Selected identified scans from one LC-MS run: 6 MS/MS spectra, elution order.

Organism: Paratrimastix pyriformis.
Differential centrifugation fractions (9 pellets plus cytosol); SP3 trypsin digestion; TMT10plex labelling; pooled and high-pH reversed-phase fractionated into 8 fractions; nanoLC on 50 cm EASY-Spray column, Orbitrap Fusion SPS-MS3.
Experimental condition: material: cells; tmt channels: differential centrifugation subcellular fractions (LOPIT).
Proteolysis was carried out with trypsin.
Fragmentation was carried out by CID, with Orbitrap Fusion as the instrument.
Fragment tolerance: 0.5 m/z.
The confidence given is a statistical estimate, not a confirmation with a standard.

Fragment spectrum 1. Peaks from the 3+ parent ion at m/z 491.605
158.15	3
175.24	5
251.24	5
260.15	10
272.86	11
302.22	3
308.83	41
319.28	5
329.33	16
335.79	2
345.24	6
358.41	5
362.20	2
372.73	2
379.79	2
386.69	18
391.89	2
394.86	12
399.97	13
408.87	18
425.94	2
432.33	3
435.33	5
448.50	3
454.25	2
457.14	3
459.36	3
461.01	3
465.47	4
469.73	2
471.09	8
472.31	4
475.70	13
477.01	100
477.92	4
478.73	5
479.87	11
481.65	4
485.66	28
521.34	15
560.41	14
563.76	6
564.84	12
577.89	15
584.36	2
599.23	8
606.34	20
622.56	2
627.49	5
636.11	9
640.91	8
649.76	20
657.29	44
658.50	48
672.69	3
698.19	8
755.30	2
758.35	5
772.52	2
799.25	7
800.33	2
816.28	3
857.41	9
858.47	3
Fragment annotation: y7 657.29, b3(2+) 308.83, p-18(3+) 485.66, b11(2+) 649.76, b10(2+) 606.34, b5(2+) 408.87, y7(2+) 329.33, b8(2+) 521.34, b9(2+) 577.89, y6 560.41, y11(2+) 564.84, y9 857.41, b11-18(2+) 640.91, b3-17 599.23, b1 345.24, y1 175.24, y8 758.35, y3 319.28, y9 13C 858.47, y4 432.33, b5 816.28, y8(2+) 379.79
Top candidate: (tmt)-DRDVTPAGLGSR (99%)
Modifications: a TMT 6/10/11-plex tag on the N-terminus | Chemical formula: C58[13C]4H106N19[15N]O21 | Calculated mass: 1471.7946 Da

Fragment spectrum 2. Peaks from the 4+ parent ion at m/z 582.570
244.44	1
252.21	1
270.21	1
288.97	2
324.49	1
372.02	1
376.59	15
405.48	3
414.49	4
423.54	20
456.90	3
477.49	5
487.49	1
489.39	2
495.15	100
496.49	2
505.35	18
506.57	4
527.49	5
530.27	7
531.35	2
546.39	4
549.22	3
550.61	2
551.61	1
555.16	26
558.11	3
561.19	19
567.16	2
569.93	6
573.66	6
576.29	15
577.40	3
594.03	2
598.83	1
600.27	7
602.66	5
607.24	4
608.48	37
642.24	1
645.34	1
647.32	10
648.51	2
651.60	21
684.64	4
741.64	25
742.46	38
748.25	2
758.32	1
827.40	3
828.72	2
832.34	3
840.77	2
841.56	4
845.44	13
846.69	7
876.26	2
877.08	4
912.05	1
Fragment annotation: b9(3+) 495.15, b13(3+) 608.48, b9(2+) 741.64, b14(3+) 651.60, y6(2+) 423.54, b11(3+) 561.19, y2 505.35, y3 576.29, y6 845.44, y4 647.32, b2 530.27, y3 13C 577.40, y6-18 827.40, y4 13C 648.51, b2 13C 531.35
Top candidate: (tmt)-YHPDK(tmt)NPGDPTAAEK(tmt) (99%)
Modifications: a TMT 6/10/11-plex tag on the N-terminus, a TMT 6/10/11-plex tag on K5 and a TMT 6/10/11-plex tag on K15 | Chemical formula: C95[13C]12H166N23[15N]3O31 | Calculated mass: 2326.2526 Da | Protein match: DnaJ subfamily A member 2 (PAPYR_431, A0ABQ8UVP4) | Residues: 41-55 | Taxon: Paratrimastix pyriformis

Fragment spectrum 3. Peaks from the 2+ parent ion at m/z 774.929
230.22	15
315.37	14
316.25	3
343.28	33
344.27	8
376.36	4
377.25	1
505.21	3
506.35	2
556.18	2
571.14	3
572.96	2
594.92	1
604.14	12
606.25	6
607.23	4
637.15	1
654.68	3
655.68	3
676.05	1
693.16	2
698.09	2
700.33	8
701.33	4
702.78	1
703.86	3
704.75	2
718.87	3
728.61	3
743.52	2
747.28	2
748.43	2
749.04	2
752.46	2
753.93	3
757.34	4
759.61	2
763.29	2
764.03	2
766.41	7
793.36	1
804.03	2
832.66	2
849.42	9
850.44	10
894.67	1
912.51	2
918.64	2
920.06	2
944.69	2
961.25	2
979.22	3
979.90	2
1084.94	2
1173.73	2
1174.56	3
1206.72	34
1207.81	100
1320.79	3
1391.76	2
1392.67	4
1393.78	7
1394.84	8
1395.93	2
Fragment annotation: y8 1206.72, b1 343.28, a1 315.37, y8(2+) 604.14, y5 849.42, b4 700.33, y3 606.25, b4 13C 701.33, b5 757.34, y1 376.36, y2 505.21, b3 571.14, b8 1173.73
Top candidate: (tmt)-IPMEGWTEK(tmt) (99%)
Modifications: a TMT 6/10/11-plex tag on the N-terminus and a TMT 6/10/11-plex tag on K9 | Chemical formula: C65[13C]8H115N13[15N]2O19S | Calculated mass: 1547.8423 Da | Protein match: Glutathione S-transferase 1 (PAPYR_2069, A0ABQ8UQQ1) | Residues: 61-69 | Taxon: Paratrimastix pyriformis

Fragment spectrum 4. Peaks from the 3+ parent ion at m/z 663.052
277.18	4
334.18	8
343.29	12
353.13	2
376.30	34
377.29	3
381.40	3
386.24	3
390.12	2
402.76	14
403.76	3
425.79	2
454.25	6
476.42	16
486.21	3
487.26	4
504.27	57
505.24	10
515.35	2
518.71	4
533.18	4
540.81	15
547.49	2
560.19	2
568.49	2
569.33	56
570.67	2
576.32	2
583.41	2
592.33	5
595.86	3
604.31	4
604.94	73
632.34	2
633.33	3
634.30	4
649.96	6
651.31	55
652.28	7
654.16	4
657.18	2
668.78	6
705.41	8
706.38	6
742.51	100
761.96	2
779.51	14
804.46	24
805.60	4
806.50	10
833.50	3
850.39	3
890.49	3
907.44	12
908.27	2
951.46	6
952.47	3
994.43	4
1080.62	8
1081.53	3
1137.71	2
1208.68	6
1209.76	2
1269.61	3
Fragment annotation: b12(2+) 742.51, b10(2+) 604.94, y2 504.27, b9(2+) 569.33, y3 651.31, y1 376.30, b6 804.46, b7(2+) 476.42, b8(2+) 540.81, y4 779.51, b6(2+) 402.76, b1 343.29, y6 907.44, b13(2+) 806.50, y2 13C 505.24, b5 705.41, b8 1080.62, y3 13C 652.28, b7 951.46, b10 1208.68, y6(2+) 454.25, y8(2+) 592.33, b6 13C 805.60, y7(2+) 518.71, y2-17 487.26, y5 850.39, b10-18(2+) 595.86, b8 13C 1081.53, y1 13C 377.29, y6-17 890.49, b7 13C 952.47, y5(2+) 425.79, b10 13C 1209.76, y6 13C 908.27, b9 1137.71
Top candidate: (tmt)-LPPPAVFEGAQFQK(tmt) (99%)
Modifications: a TMT 6/10/11-plex tag on the N-terminus and a TMT 6/10/11-plex tag on K14 | Chemical formula: C89[13C]8H149N19[15N]2O23 | Calculated mass: 1986.1344 Da | Protein match: 6-deoxyerythronolide-B synthase EryA1 (PAPYR_2110, A0ABQ8UUU9) | Residues: 4398-4411 | Taxon: Paratrimastix pyriformis

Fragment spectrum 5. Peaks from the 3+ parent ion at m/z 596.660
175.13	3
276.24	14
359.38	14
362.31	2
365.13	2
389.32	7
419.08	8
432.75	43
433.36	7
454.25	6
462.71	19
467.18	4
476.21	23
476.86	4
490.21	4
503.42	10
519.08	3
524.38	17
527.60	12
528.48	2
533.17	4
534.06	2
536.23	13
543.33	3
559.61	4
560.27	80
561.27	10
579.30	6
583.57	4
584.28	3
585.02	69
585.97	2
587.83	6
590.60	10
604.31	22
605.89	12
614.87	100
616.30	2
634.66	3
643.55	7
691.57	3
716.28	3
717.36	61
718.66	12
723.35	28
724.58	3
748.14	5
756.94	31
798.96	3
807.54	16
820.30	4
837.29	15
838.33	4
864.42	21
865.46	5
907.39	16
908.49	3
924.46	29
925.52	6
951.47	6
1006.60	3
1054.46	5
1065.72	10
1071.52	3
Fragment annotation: b8(2+) 614.87, y5 560.27, b4 717.36, b5(2+) 432.75, b11(2+) 756.94, y8 924.46, y6 or y12(2+) 723.35, b6(2+) 476.21, b3 604.31, b5 864.42, y8(2+) 462.71, b7-18(2+) 524.38, y8-17 907.39, b12(2+) 807.54, y7 837.29, y2 276.24, b4(2+) 359.38, y9(2+) 536.23, b8-18(2+) 605.89, b7 1065.72, y4 503.42, y5 13C 561.27, p-18(3+) 590.60, b9(2+) 643.55, y3 389.32, y8 13C 925.52, b6 951.47, b5 13C 865.46, y7 13C 838.33, b2 490.21, y9 1071.52, y5-17 543.33, y1 175.13, y8-17 13C 908.49, y6(2+) 362.31
Top candidate: (tmt)-LFNLFSNYGNITR (99%)
Modifications: a TMT 6/10/11-plex tag on the N-terminus | Chemical formula: C80[13C]4H127N20[15N]O22 | Calculated mass: 1786.9569 Da | Protein match: Polypyrimidine tract-binding protein 3 (PAPYR_406, A0ABQ8UZY9) | Residues: 260-272 | Taxon: Paratrimastix pyriformis

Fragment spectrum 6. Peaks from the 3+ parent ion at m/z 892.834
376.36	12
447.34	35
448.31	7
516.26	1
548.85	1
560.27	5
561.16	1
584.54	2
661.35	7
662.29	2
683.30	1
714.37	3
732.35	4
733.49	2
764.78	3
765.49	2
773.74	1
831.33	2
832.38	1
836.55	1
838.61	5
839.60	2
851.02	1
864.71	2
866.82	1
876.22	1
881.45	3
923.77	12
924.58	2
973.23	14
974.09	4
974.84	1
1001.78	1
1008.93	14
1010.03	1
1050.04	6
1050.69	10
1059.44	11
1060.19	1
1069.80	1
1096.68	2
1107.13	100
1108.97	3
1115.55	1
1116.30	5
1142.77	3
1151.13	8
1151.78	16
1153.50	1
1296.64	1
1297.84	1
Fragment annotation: y2 447.34, b17(2+) 1008.93, b16(2+) 973.23, b15(2+) 923.77, y1 376.36, b18(2+) 1059.44, b20(2+) 1151.13, y4 661.35, y2 13C 448.31, b18-18(2+) 1050.04, y3 560.27, y5 732.35, y5-18 714.37, b12-18(2+) 764.78, y5 13C 733.49, y4 13C 662.29, y3 13C 561.16
Top candidate: (tmt)-ASQPLEQLAESYEVAVATIAK(tmt) (99%)
Modifications: a TMT 6/10/11-plex tag on the N-terminus and a TMT 6/10/11-plex tag on K21 | Chemical formula: C114[13C]8H200N26[15N]2O38 | Calculated mass: 2675.4787 Da | Protein match: Transmembrane protein (PAPYR_6318, A0ABQ8UFK2) | Residues: 1798-1818 | Taxon: Paratrimastix pyriformis